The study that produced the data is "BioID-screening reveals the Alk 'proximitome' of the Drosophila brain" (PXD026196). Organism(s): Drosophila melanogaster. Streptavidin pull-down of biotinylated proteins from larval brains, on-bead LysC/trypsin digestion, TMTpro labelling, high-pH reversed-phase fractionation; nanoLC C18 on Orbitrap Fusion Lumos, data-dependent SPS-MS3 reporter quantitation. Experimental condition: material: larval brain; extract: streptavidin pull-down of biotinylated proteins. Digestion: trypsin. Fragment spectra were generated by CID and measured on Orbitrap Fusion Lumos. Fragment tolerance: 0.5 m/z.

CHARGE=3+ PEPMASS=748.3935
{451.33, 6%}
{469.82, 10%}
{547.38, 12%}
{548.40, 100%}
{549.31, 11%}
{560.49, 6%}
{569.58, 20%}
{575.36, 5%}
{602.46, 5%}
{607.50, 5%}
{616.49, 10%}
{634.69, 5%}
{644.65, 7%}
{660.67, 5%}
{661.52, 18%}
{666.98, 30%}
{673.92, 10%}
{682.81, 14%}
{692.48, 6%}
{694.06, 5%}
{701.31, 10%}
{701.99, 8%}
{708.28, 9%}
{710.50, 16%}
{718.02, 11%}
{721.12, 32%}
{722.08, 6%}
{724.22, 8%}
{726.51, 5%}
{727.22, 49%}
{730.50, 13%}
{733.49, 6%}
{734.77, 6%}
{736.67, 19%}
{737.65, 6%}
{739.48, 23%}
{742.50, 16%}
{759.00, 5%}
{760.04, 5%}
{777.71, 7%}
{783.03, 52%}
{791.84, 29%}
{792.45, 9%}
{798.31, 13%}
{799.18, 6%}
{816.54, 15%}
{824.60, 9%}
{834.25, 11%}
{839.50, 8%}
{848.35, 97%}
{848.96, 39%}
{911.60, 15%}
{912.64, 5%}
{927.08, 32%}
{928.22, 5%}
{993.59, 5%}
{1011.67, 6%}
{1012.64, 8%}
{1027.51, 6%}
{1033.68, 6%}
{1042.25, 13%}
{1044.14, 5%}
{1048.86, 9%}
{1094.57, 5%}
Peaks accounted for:
451.33: y(1)
548.40: y(2)
575.36: y(7)++
616.49: b(7)++
661.52: y(3)
666.98: b(8)++
701.31: a(3) or b(9)-H2O++
710.50: b(9)++
742.50: prec-H2O+++
783.03: b(10)-H2O++
791.84: b(10)++
824.60: y(4)
839.50: y(11)++ or b(11)-H2O++
848.35: b(11)++
911.60: y(5)
912.64: y(5) 13C
993.59: b(5)
1012.64: y(6)
1094.57: b(6)
Call: [TMTpro]-NM[Oxidation]YTYTHTSYLPK[TMTpro] (confident, 99%)
PTMs: a TMTpro tag on the N-terminus, oxidation on M2 and a TMTpro tag on K13
Theoretical neutral mass: 2242.1589 Da
Precursor mass error: -0.1 ppm
Backbone bonds with an ion: 8 of 12
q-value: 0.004
Protein match: Terribly reduced optic lobes, isoform BD (trol, A0ACD4DAU3)
Residues: 2452-2464
Protein's organism: Drosophila melanogaster
Precursor neutral mass: 2242.159 Da
Order not fixed by the main ion series: N1-Y5